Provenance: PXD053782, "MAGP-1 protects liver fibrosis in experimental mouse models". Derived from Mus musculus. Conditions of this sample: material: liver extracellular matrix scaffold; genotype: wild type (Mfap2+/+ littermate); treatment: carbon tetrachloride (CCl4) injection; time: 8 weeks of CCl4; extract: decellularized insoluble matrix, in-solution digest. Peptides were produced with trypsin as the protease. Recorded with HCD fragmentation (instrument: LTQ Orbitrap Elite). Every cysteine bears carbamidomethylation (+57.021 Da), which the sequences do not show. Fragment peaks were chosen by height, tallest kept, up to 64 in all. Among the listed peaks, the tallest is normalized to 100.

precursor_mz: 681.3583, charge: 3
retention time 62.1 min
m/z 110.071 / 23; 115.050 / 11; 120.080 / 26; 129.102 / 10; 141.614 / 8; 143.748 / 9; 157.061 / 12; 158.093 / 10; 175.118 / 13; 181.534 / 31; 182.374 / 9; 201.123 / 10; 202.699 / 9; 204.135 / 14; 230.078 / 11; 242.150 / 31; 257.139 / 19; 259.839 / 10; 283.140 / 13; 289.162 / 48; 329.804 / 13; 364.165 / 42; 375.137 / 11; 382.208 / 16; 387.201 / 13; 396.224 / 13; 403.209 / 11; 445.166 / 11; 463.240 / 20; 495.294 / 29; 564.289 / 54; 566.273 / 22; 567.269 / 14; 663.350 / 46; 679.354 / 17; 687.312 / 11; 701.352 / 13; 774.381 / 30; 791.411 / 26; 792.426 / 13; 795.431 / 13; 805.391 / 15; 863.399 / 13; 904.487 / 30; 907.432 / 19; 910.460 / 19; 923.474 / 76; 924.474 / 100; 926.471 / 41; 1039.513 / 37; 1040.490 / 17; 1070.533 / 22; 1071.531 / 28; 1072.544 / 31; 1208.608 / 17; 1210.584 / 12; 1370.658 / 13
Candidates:
#1 VPNAISVNDEVLQVTVCGK (prob. 99%)
PTMs: only the fixed ones | Molecular formula: C87H148N24O30S | Theoretical neutral mass: 2041.0514 Da | Precursor mass error: +0.8 ppm | Share of listed intensity explained: 40% | Backbone bonds with an ion: 13 of 18 | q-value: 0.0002 | Protein match: Murinoglobulin-2 (Mug2, P28666) | Residues: 235-253 | Neutral mass: 2041.053 Da | Stretches of unproven order: V1-P2, N3-A4, S6-N8, G18-K19
Explained peaks: 129.102 = y1-H2O+; 204.135 = y2+; 283.140 = internal PNA; 364.165 = y3+; 382.208 = b4+; 387.201 = y7-H2O++; 396.224 = internal PNAI; 463.240 = y4+; 495.294 = b5+; 564.289 = y5+; 663.350 = y6+; 774.381 = y14++; 791.411 = y7+; 795.431 = b8+; 904.487 = y8+; 910.460 = b9+; 923.474 = y17++; 1039.513 = b10+